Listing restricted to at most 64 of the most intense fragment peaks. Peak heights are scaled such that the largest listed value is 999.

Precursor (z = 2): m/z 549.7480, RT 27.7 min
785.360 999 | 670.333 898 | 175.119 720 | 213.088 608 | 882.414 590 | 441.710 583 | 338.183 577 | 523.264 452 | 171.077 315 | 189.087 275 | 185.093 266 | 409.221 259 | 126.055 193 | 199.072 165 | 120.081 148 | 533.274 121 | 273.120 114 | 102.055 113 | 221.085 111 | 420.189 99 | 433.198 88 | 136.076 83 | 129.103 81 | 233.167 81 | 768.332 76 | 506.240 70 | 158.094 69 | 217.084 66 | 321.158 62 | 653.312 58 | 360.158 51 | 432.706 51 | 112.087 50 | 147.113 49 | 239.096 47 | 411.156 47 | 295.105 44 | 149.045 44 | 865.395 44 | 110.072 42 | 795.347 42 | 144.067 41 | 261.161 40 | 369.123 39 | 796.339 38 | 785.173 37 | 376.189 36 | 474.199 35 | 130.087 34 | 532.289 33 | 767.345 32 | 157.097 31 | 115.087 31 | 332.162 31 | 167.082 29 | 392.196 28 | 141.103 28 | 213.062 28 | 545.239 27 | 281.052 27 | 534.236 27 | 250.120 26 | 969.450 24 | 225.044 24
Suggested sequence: ESPDFNAYR (99%)
Formula: C48H67N13O17 | Monoisotopic mass: 1097.4778 Da | Precursor mass error: +3.3 ppm | Bonds covered: 8 of 8 | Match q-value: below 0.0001 | From protein: RNA-binding protein RMD9, mitochondrial (RMD9, P53140) | Protein's organism: Saccharomyces cerevisiae | Neutral mass: 1097.481 Da
Peak assignments:
102.055  a1
112.087  immonium R-NH3
120.081  immonium F
136.076  immonium Y
157.097  int(SP-CO)
158.094  y1-NH3
167.082  int(SP-H2O)
175.119  y1
185.093  int(SP)
189.087  a2
199.072  b2-H2O
213.088  int(PD)
217.084  b2
321.158  y2-NH3
338.183  y2
360.158  int(PDF)
392.196  y3-NH3
409.221  y3
411.156  b4-H2O
432.706  y7-H2O++
433.198  y7-NH3++
441.710  y7++
474.199  int(PDFN)
506.240  y4-NH3
523.264  y4
545.239  int(PDFNA)
653.312  y5-NH3
670.333  y5
767.345  y6-H2O
768.332  y6-NH3
785.360  y6
882.414  y7
969.450  y8

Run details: Derived from Saccharomyces cerevisiae. Sample conditions: material: mitochondria; genotype: wild type; method: Orbitrap Exploris 480, DDA positive mode. The protease here was trypsin. The spectra were recorded with HCD fragmentation.